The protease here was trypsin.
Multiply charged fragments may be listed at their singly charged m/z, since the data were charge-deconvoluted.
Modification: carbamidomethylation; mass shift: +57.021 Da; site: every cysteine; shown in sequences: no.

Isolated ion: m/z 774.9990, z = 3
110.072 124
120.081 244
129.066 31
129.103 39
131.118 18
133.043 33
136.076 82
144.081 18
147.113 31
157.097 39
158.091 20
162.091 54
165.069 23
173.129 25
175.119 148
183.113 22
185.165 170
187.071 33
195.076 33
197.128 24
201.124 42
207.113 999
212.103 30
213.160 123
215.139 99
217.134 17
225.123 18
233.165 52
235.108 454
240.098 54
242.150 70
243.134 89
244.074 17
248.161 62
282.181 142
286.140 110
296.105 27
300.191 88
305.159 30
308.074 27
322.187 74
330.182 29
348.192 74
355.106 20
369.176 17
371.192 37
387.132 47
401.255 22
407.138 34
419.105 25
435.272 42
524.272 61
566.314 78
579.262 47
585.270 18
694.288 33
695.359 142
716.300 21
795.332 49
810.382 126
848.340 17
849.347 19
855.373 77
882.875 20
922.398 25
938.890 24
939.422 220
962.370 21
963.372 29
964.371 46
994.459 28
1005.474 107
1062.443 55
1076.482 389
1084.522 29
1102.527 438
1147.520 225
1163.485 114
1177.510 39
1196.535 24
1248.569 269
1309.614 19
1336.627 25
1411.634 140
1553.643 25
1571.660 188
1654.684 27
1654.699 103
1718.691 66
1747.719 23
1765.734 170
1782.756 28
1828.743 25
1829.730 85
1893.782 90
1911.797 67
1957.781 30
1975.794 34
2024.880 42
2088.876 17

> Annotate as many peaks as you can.
y1 +R 175.119, y2 +F 322.187, y3 +I 435.272, y4 +M 566.314, y5 +E 695.359, y6 +D 810.382, y7 +E 939.422, y8 +H 1076.482, y9 +A 1147.520, y10 +T 1248.569, y11 +Y 1411.634, y12 +C 1571.660, y13 +M(+15.99) 1718.691, y15 +EQ 1975.794, y16 +L 2088.876, b2 +SF 235.108, b3 +L 348.192, y1-NH3 158.091, y2-NH3 305.159, y7-NH3 922.398, y12-H2O 1553.643, y13-CH4SO 1654.699, y14-CH4SO 1782.756, y14-H2O 1828.743, y14-NH3 1829.730, y15-CH4SO 1911.797, y15-H2O 1957.781, y16-CH4SO 2024.880, b3-H2O 330.182, a2 207.113, int(LE-CO) 215.139, int(LE-H2O) 225.123, int(LE) 243.134, int(M(+15.99)C) 308.074, int(LEQ) 371.192, immonium H 110.072, immonium F 120.081, immonium C(cam) 133.043, immonium Y 136.076

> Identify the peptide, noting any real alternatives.
SFLEQM(+15.99)CYTAHEDEMIFR
Confidence: secure
Competing matches: nothing close

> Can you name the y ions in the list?
y1, y2, y3, y4, y5, y6, y7, y8, y9, y10, y11, y12, y13, y15 and y16.

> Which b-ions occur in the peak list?
b2 and b3.

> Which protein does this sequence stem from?
Protein maelstrom homolog isoform X1 (LOC118267391, A0A9R0D225, Spodoptera frugiperda), residues 223 to 240; number of other genes with the same peptide: 1.